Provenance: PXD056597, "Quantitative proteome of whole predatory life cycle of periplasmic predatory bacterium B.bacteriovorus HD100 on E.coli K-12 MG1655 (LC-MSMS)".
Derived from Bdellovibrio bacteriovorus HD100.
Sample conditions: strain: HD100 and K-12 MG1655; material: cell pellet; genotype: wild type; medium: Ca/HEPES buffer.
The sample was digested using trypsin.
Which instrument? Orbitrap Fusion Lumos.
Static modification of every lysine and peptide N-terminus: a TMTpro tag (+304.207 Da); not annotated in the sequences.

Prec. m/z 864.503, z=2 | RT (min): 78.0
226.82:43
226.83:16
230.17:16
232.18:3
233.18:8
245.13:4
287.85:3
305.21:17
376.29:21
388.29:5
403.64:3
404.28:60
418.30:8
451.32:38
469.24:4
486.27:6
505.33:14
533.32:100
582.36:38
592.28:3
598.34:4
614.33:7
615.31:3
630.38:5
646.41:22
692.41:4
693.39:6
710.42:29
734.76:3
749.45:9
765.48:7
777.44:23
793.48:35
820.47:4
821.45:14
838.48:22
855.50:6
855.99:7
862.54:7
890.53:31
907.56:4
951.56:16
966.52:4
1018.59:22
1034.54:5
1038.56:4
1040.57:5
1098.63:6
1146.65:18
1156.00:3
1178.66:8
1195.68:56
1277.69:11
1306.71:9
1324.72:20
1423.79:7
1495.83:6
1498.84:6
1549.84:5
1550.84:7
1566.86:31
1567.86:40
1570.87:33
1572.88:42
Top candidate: VEPFLQQMK (99%)
Formula: C67[13C]14H132N14[15N]4O20S; Monoisotopic mass: 1726.9937 Da; Cleavages seen: 8 of 8; Protein match: 2-dehydro-3-deoxyphosphooctonate aldolase (kdsA, P61653); Observed mass: 1726.991 Da
Interpreted peaks: 533.32 [b2] | 404.28 [b1] | 1195.68 [y7] | 451.32 [y1] | 582.36 [y2] | 890.53 [b5] | 710.42 [y3] | 777.44 [b4] | 1018.59 [b6] | 838.48 [y4] | 376.29 [a1] | 1324.72 [y8] | 1146.65 [b7] | 305.21 [whole tag] | 951.56 [y5] | 821.45 [y4-NH3] | 505.33 [a2] | 1277.69 [b8] | 1306.71 [y8-H2O] | 749.45 [a4] | 1178.66 [y7-NH3] | 855.99 [parent-NH3++] | 614.33 [PFLQQ internal] | 862.54 [a5] | 855.50 [parent-H2O++] | 1098.63 [y6] | 693.39 [y3-NH3] | 486.27 [PFLQ internal] | 630.38 [b3] | 598.34 [y7++] | 245.13 [PF internal] | 820.47 [y4-H2O] | 692.41 [y3-H2O]